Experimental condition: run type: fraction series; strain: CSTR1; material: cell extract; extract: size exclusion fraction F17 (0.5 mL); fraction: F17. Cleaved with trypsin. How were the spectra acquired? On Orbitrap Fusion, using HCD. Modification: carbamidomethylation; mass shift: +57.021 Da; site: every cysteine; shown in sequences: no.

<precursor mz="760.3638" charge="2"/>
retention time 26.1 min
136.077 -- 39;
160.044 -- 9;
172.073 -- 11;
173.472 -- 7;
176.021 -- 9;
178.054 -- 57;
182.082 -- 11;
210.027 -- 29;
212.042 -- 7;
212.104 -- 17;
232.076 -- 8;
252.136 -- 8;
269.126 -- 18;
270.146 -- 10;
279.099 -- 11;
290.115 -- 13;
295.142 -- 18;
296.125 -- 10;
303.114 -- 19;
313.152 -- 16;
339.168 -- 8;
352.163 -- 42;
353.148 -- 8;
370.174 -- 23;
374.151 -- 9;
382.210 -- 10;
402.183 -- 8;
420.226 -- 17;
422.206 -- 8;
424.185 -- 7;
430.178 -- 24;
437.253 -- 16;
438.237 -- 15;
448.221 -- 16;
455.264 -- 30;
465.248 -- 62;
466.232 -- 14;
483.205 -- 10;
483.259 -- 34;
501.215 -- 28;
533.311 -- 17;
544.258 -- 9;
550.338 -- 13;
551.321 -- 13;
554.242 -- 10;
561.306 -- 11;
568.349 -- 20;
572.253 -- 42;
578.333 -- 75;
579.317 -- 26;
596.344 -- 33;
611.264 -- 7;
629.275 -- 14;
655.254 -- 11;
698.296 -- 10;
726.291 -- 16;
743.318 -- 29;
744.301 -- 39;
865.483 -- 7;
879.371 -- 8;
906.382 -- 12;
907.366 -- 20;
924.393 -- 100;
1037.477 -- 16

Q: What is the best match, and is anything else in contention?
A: GPNTIIPTACAAGNY (99%)

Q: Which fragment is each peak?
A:
- 136.077: imm. Y
- 172.073: internal GN
- 182.082: y1
- 212.104: internal PN
- 232.076: internal AC
- 252.136: internal PTA-H2O
- 269.126: b3
- 270.146: internal PTA
- 279.099: y2-NH3
- 295.142: internal PNT-H2O
- 296.125: y2
- 303.114: internal ACA
- 313.152: internal PNT
- 352.163: b4-H2O
- 353.148: y3
- 370.174: b4
- 374.151: internal ACAA
- 424.185: y4
- 430.178: internal PTAC
- 455.264: a5
- 465.248: b5-H2O
- 466.232: b5-NH3
- 483.259: b5
- 501.215: internal PTACA
- 568.349: a6
- 572.253: internal PTACAA
- 578.333: b6-H2O
- 579.317: b6-NH3
- 596.344: b6
- 655.254: y6
- 726.291: y7
- 865.483: b9
- 906.382: y9-H2O
- 907.366: y9-NH3
- 924.393: y9
- 1037.477: y10

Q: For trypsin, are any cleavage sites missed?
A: Missed cleavages: none.